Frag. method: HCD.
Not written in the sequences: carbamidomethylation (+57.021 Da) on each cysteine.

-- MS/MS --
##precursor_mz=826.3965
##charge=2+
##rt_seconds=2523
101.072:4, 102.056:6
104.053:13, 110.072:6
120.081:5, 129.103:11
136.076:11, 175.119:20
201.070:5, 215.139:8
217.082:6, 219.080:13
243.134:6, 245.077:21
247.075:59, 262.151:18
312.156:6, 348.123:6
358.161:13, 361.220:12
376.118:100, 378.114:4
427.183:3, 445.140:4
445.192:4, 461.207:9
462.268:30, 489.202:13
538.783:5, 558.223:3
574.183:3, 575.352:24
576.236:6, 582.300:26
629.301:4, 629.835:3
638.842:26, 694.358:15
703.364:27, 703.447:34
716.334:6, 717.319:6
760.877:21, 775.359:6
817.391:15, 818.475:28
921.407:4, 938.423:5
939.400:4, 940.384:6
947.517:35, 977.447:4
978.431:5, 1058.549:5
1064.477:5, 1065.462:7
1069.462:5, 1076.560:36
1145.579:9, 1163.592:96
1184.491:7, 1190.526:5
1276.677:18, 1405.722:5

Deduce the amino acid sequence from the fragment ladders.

From precursor m/z 826.3965 and charge 2+, the neutral mass comes to 1650.778 Da.

We read the y series from the C-terminus, starting from water plus a proton (19.018):
y1 175.119: +156.101 = R
y2 262.151: +87.032 = S
y3 361.220: +99.069 = V
y4 462.268: +101.048 = T
y5 575.352: +113.084 = L/I
y6 703.447: +128.095 = K
y7 818.475: +115.028 = D
y8 947.517: +129.042 = E
y9 1076.560: +129.043 = E
y10 1163.592: +87.032 = S
y11 1276.677: +113.085 = L/I
y12 1405.722: +129.045 = E
Subtract the last y ion from the whole peptide (MH+): 246.06 = maybe D + M; order not shown

Reading from the N-terminal end, the b series starts at a proton (1.007):
b2 247.075: +246.068 = maybe D + M; order not shown
b3 376.118: +129.043 = E
b4 489.202: +113.084 = L/I
b5 576.236: +87.034 = S
b? 1190.526: +614.290 = a stretch that the mass alone does not identify

Reading, N- to C-terminus: {246.068}ELSEEDKLTVSR (unresolved stretches are given as masses). Read L as L or I.

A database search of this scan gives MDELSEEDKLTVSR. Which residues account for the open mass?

MD weighs 246.067, for the gap of 246.068.
Peptide mass: 1650.777 Da (calculated).

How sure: 99%
Peak assignments: 102.056 = Imm-E | 104.053 = Imm-M | 175.119 = y1 | 215.139 = internal-LT | 217.082 = internal-SE | 219.080 = a2 | 243.134 = internal-EL | 245.077 = internal-DE | 247.075 = b2 | 262.151 = y2 | 348.123 = a3 | 358.161 = internal-DEL | 361.220 = y3 | 376.118 = b3 | 445.192 = internal-DELS | 461.207 = a4 | 462.268 = y4 | 489.202 = b4 | 538.783 = y9^2+ | 558.223 = b5-H2O | 575.352 = y5 | 576.236 = b5 | 582.300 = y10^2+ | 629.835 = y11-H2O^2+ | 638.842 = y11^2+ | 694.358 = y12-H2O^2+ | 703.364 = y12^2+ | 703.447 = y6 | 760.877 = y13^2+ | 817.391 = p-H2O^2+ | 818.475 = y7 | 947.517 = y8 | 1058.549 = y9-H2O | 1076.560 = y9 | 1145.579 = y10-H2O | 1163.592 = y10 | 1190.526 = b10 | 1276.677 = y11 | 1405.722 = y12